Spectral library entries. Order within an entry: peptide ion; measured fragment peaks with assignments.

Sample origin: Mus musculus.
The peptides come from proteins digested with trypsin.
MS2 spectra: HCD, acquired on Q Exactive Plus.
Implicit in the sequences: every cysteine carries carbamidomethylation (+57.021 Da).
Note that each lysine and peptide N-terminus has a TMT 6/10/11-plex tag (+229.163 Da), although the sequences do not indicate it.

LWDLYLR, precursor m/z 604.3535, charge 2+
110.0713 18%
112.0869 7% = Imm-R-NH3
115.0866 6%
116.0706 9%
119.0490 3%
120.0806 8%
133.0856 9%
136.0753 59% = Imm-Y
155.0810 3%
156.1127 13%
157.1078 4% = y1-H2O
158.0919 20% = y1-NH3
159.0910 11% = Imm-W
173.1490 3%
175.1184 99% = y1
175.1555 5%
176.1592 6%
186.1521 3%
188.1591 10%
213.0864 7%
228.1696 2%
229.1853 3%
230.1694 95% = intact tag
248.1799 36%
249.1588 17% = int LY-CO
254.1491 2%
270.1079 7%
271.1756 19% = y2-NH3
277.1537 12% = int LY
288.2019 10% = y2
302.1128 13% = int WD
315.2584 20% = a1
343.2531 38% = b1
359.2117 3%
374.1766 4%
376.2742 11%
392.1805 3% = int DLY
415.1964 7% = int WDL
434.2381 9% = y3-NH3
451.2636 6% = y3
456.3365 7%
458.2795 2%
513.3593 6%
529.3335 6% = b2
547.3227 3% = y4-NH3
564.3484 66% = y4
572.3749 7%
586.3394 5%
644.3582 100% = b3
662.3499 3% = y5-NH3
679.3760 6% = y5
725.4536 3%
729.4462 3% = a4
757.4413 36% = b4
853.5112 3%
865.4523 15% = y6
892.5089 7% = a5
920.5027 21% = b5
978.5390 7%
1032.5460 4%
1033.5513 8%
1035.5546 4%
1049.5702 9%
1050.5736 25%
How sure: confident

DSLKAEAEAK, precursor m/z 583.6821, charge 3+
101.0712 22%
102.0552 9% = Imm-E
110.0713 12%
159.1324 5%
173.1279 14%
175.1189 7%
176.1593 3%
188.1593 7%
199.0706 3%
213.0866 3%
223.0706 3%
230.1696 100% = intact tag
231.0604 3%
235.3653 3%
240.0976 9%
241.0816 8%
244.0924 3%
248.1800 15%
258.1083 6%
262.1497 3%
271.1614 3%
313.2429 3%
315.2591 8%
337.6807 3%
343.2534 28%
345.1958 11% = b1
355.1242 6%
376.2748 50% = y1
392.7043 5%
401.7106 3%
432.2286 7% = b2
444.3005 17%
447.3116 12% = y2
451.7879 6% = b4^2+
473.2885 13%
487.3064 3% = b5^2+
490.3173 66%
545.3121 7% = b3
551.8279 8% = b6^2+
559.3275 43% = y3-NH3
576.3559 7% = y3
587.3477 8% = b7^2+
603.4026 18%
647.3904 7% = y4
651.8657 13% = b8^2+
656.3448 3%
659.4099 3% = y8^2+
674.3538 67%
690.4331 35%
691.3802 17%
702.9210 10% = y9^2+
760.4375 9%
774.4165 8%
776.4359 6% = y5
787.4484 6%
795.9551 18%
796.4568 32%
797.4601 34%
802.4083 27%
819.4730 9%
847.4681 8% = y6
930.4714 7%
1434.7897 5%
1438.7941 3%
How sure: confident

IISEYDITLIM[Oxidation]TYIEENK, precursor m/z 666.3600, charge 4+
101.0713 7%
102.0552 13% = Imm-E
110.0713 10%
120.0807 35%
136.0754 100% = Imm-Y
159.0912 13%
169.1330 12%
175.1187 7%
180.1014 20%
187.1436 10% = int IT-CO
197.1279 24% = int IT-H2O
199.1803 7%
200.1386 6%
201.1226 12% = int IS
212.1024 8%
215.1384 21% = int IT
230.1695 80% = intact tag
231.0790 11% = int M[Oxidation]T-H2O
241.0810 7%
243.1331 9% = int IE
248.1799 13%
249.0895 16% = int M[Oxidation]T
261.1256 10% = int IM[Oxidation]
279.0963 13% = int YD
310.2117 14%
312.1547 9%
315.2585 9% = a1
343.2534 25% = b1
344.1629 12% = int IM[Oxidation]T-H2O
359.2114 11%
362.1717 8% = int IM[Oxidation]T
376.2746 73% = y1
456.2664 9%
456.3373 21% = b2
473.2914 8% = y2-NH3
489.3579 9%
490.3171 36% = y2
523.3428 13%
525.3562 7% = b3-H2O
541.3009 13%
543.3687 15% = b3
549.0798 7%
573.8135 14%
582.8191 12%
595.2896 11%
601.3481 6% = y3-H2O
619.3597 32% = y3
638.3303 7%
644.4156 7% = a4
654.8187 7%
668.3437 8%
672.4108 51% = b4
686.4036 9%
692.3779 8%
693.3713 7%
730.3900 7% = y4-H2O
748.4006 37% = y4
815.4444 7%
835.4731 10% = b5
861.4854 19% = y5
950.4991 70% = b6
1063.5840 9% = b7
1146.6227 9% = b8-H2O
1164.6284 6% = b8
How sure: confident